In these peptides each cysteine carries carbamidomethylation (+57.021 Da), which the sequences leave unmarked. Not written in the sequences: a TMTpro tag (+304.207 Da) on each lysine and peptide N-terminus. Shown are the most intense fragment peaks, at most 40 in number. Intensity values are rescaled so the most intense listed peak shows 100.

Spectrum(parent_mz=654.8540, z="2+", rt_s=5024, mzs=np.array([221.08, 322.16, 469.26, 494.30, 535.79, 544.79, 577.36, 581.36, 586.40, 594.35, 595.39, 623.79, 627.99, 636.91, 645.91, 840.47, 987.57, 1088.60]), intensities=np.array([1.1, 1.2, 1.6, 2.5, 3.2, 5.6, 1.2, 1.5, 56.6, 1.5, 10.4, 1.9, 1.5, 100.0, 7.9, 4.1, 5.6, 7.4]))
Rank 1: ALTSYFTTT (0.90)
Calculated mass: 1307.6934 Da
Mass error: +0.1 ppm
Share of listed intensity explained: 18%
Bond coverage: 4 of 8
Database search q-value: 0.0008
Protein match: Neutral metalloproteinase (KY5_5585c, A0A291QGM5)
Order not fixed by the main ion series: A1-Y5
Peak labels: 221.08 y2; 322.16 y3; 469.26 y4; 595.39 b8(2+); 645.91 parent-18(2+); 840.47 b5; 987.57 b6; 1088.60 b7

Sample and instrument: The sample was obtained from Streptomyces formicae. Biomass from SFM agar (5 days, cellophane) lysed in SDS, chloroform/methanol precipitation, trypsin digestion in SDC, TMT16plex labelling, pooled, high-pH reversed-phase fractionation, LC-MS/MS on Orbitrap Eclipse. Sample details: material: whole-cell biomass; medium: SFM agar; time: 5 days growth. Protease used: trypsin. Measured on Orbitrap Eclipse (CID). Expect fragment mass errors of up to 0.5 m/z.